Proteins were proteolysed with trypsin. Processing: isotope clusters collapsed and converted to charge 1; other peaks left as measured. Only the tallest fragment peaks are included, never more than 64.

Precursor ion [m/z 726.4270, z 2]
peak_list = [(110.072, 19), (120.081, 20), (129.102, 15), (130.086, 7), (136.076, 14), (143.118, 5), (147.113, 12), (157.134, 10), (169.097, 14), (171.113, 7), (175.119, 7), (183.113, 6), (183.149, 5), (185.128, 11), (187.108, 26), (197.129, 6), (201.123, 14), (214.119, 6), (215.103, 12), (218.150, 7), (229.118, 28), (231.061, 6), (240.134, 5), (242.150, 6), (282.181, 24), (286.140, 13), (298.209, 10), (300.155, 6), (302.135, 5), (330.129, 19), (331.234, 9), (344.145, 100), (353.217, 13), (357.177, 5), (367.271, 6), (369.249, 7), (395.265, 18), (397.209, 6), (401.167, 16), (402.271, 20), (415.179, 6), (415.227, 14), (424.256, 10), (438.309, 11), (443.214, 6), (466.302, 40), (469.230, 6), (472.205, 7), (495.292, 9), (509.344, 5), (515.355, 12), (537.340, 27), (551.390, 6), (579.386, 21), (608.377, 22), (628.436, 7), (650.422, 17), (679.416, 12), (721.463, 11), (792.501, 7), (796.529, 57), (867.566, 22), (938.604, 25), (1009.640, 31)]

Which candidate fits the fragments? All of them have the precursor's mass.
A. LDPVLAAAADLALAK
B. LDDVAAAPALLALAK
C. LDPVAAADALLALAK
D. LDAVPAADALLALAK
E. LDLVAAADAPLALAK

Option B, LDDVAAAPALLALAK. Matching b and y ions: 6 for A, 13 for B, 7 for C, 8 for D and 6 for E.

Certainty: almost certain
Matched peaks:
129.102 y_1-H2O
130.086 y_1-NH3
147.113 y_1
201.123 a_2
214.119 AAA internal
218.150 y_2
229.118 b_2
240.134 AAP internal
242.150 VAA internal
282.181 PAL internal
286.140 DVA internal
330.129 DDV internal
331.234 y_3
344.145 b_3
353.217 APAL internal
357.177 DVAA internal
369.249 ALLA internal
395.265 PALL internal
401.167 DDVA internal
402.271 y_4
443.214 b_4
466.302 PALLA internal
515.355 y_5
579.386 PALLAL internal
628.436 y_6
796.529 y_8
867.566 y_9
938.604 y_10
1009.640 y_11